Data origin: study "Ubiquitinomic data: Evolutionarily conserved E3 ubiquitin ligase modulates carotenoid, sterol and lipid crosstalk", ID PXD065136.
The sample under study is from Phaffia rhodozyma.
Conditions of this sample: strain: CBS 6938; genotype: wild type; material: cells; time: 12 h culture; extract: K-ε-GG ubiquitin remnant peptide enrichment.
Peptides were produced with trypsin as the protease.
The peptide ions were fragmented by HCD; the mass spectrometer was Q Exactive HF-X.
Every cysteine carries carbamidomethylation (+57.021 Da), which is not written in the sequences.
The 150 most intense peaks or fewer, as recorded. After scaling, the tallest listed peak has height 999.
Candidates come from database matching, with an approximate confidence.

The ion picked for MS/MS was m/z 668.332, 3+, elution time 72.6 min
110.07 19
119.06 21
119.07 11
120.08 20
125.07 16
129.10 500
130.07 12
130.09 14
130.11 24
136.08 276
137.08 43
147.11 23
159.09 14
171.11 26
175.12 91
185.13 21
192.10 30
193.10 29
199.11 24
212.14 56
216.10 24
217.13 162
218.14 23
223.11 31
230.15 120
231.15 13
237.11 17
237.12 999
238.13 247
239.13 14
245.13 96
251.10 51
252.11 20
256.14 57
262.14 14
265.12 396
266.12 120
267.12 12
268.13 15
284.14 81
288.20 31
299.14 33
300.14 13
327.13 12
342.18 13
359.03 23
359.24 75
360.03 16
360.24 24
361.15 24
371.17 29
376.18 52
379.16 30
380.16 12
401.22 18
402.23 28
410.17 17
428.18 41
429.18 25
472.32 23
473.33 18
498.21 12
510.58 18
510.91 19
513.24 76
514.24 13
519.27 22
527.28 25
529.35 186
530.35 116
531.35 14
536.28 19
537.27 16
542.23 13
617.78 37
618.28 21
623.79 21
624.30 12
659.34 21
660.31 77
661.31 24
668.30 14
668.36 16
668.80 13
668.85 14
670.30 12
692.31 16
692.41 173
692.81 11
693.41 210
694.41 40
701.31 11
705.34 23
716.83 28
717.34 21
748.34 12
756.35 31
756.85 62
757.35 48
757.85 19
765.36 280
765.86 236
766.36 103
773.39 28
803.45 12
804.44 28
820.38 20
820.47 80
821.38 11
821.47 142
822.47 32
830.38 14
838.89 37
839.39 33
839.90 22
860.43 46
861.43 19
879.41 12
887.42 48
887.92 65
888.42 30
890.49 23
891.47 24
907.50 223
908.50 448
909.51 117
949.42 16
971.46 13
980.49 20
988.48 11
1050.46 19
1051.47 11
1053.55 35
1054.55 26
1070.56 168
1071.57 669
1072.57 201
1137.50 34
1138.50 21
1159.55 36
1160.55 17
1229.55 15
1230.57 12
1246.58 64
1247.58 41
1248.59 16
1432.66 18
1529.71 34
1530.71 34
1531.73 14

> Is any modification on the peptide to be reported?
No, none to report.

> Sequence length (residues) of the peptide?
Residues: 17.

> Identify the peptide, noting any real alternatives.
TKPFPWSGNQSLFHNDK
How sure: 99%

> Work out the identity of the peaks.
  110.07 imm. H
  120.08 imm. F
  129.10 y1-H2O
  130.09 y1-NH3
  130.11 y1-H2O M+1
  147.11 y1
  159.09 imm. W
  212.14 b2-H2O
  230.15 b2
  231.15 b2 M+1
  262.14 y2
  376.18 y3
  513.24 y4
  514.24 y4 M+1
  623.79 y11 2+
  624.30 y11 2+ M+1
  660.31 y5
  661.31 y5 M+1
  716.83 y12 2+
  717.34 y12 2+ M+1
  756.85 y13-NH3 2+
  757.35 y13-NH3 2+ M+1
  757.85 y13-NH3 2+ M+2
  765.36 y13 2+
  765.86 y13 2+ M+1
  766.36 y13 2+ M+2
  773.39 y6
  830.38 y14-NH3 2+
  838.89 y14 2+
  839.39 y14 2+ M+1
  839.90 y14 2+ M+2
  860.43 y7
  861.43 y7 M+1
  887.42 y15 2+
  887.92 y15 2+ M+1
  888.42 y15 2+ M+2
  971.46 y8-NH3
  988.48 y8
  1159.55 y10
  1160.55 y10 M+1
  1229.55 y11-NH3
  1246.58 y11
  1247.58 y11 M+1
  1248.59 y11 M+2
  1432.66 y12
  1529.71 y13
  1530.71 y13 M+1
  1531.73 y13 M+2
Looks chimeric with: TYYSQYGLAIR, charge 2, m/z 667.84; its peaks: y1 175.12, b2 265.12, y2 288.20, y3 359.24, b3 428.18, y4 472.32, y5 529.35, y6 692.41, y7 820.47, y8 907.50, y9 1070.56